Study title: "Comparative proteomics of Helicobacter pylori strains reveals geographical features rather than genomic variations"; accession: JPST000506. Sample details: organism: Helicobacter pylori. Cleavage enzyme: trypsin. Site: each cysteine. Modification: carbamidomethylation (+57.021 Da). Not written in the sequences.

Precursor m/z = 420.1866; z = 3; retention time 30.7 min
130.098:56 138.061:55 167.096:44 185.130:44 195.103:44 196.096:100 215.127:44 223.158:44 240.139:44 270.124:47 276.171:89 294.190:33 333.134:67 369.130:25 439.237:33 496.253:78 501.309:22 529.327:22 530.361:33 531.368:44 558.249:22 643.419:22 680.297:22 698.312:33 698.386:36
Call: AMNPM[+15.9949]SDGYTR, probability 60%; alternatively AM[+15.9949]NPMSDGYTR, probability 30%
Protein match: Large ribosomal subunit assembly factor BipA (bipA, O25225)
Fragment annotation under the best match:
mz,ion
276.171,y2
496.253,y4
439.237,y3
698.312,y6
680.297,y6-H2O